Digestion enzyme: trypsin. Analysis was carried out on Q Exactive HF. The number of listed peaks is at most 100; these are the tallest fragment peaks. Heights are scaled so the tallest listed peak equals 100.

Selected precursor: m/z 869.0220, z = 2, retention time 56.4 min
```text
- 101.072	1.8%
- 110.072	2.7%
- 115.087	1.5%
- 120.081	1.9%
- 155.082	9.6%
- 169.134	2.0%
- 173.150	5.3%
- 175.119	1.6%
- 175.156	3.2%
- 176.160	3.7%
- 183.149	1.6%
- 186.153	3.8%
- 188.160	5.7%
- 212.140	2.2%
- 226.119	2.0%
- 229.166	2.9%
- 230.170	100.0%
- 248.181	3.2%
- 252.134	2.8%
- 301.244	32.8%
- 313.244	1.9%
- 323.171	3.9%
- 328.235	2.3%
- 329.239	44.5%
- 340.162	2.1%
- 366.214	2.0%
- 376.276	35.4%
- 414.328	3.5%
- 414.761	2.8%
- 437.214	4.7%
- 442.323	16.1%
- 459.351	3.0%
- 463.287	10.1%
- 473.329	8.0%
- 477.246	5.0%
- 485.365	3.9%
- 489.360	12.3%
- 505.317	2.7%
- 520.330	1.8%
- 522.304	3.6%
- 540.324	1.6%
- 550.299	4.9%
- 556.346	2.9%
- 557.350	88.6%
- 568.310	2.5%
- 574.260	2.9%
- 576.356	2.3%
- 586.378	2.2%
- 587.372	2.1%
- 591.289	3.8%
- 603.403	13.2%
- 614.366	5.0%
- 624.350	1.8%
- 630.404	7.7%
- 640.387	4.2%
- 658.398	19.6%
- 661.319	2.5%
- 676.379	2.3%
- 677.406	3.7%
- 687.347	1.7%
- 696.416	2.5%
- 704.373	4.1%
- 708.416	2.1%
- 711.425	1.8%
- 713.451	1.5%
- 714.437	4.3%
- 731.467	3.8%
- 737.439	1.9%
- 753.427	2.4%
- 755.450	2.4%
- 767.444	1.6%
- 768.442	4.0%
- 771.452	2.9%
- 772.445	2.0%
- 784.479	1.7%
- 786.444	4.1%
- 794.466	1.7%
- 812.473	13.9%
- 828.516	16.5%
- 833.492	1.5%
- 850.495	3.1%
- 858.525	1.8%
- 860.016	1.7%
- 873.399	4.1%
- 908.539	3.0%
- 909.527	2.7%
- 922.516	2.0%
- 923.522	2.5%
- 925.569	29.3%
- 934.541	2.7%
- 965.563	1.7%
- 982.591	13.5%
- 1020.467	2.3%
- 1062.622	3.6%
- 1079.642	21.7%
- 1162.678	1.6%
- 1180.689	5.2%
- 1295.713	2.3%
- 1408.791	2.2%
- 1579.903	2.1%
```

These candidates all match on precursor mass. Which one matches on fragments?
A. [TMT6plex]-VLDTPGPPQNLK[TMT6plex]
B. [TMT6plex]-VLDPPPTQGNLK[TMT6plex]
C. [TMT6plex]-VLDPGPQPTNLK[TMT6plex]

Answer A: [TMT6plex]-VLDTPGPPQNLK[TMT6plex].

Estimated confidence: 0.99
Peak assignments: y1 376.276; y2 489.360; y3 603.403; y4 731.467; y5 828.516; y6 925.569; y6++ 463.287; y7 982.591; y8 1079.642; y8++ 540.324; y9 1180.689; y10 1295.713; y11 1408.791; b1 329.239; b2 442.323; b3 557.350; b4 658.398; b5 755.450; b6 812.473; b7 909.527; y3-NH3 586.378; y4-H2O 713.451; y4-NH3 714.437; y6-NH3 908.539; y7-NH3 965.563; y8-NH3 1062.622; y9-H2O 1162.678; b4-H2O 640.387; b5-H2O 737.439; b6-H2O 794.466; a1 301.244; a2 414.328; a4 630.404; a6 784.479; p-H2O++ 860.016; internal PG 155.082; internal PQ 226.119; internal PGP 252.134; internal PPQ 323.171; internal PQN 340.162; internal PPQN 437.214; internal PGPPQ 477.246; internal PPQNL 550.299; internal PGPPQN 591.289; Imm-Q 101.072; cleaved tag 230.170